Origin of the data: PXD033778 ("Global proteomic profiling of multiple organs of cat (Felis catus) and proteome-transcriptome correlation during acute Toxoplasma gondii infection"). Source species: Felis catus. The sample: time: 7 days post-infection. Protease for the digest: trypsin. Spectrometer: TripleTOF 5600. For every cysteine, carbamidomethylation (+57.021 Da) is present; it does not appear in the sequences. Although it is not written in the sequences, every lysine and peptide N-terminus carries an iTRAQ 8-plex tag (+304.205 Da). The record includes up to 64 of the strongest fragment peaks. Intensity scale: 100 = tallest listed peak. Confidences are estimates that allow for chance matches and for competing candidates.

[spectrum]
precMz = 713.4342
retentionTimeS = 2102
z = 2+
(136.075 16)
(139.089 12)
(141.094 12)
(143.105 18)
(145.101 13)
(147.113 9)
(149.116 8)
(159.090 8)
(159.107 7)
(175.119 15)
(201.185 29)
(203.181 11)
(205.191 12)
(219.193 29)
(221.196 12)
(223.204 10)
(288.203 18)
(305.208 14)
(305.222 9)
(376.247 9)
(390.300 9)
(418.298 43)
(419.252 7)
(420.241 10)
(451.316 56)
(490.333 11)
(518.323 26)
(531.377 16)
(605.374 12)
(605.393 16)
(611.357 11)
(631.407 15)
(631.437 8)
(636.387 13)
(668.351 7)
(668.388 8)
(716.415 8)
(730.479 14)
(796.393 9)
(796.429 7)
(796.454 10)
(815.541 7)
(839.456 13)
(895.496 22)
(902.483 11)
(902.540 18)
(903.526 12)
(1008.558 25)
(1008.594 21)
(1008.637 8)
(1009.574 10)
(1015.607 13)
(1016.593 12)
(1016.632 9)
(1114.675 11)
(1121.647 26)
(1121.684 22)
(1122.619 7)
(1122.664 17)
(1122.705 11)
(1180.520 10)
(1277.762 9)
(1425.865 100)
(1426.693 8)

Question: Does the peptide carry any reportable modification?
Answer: No modification to report.

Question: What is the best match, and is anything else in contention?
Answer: LLVQGPPELR (99%)

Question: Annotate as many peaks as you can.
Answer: 175.119 y1 | 288.203 y2 | 611.357 y5 | 796.429 y7 | 895.496 y8 | 1008.594 y9 | 418.298 b1 | 531.377 b2 | 815.541 b5 | 1121.647 b8-NH3 | 390.300 a1 | 1425.865 p

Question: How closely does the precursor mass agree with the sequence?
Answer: The calculated value is m/z 713.4402, and the resulting error is -8.4 ppm.

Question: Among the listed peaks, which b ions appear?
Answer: b1, b2 and b5.

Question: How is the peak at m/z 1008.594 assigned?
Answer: The annotation at m/z 1008.594 is y9, which stands for the last 9 residues (LVQGPPELR), charge 1+.

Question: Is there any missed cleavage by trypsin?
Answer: No missed cleavages.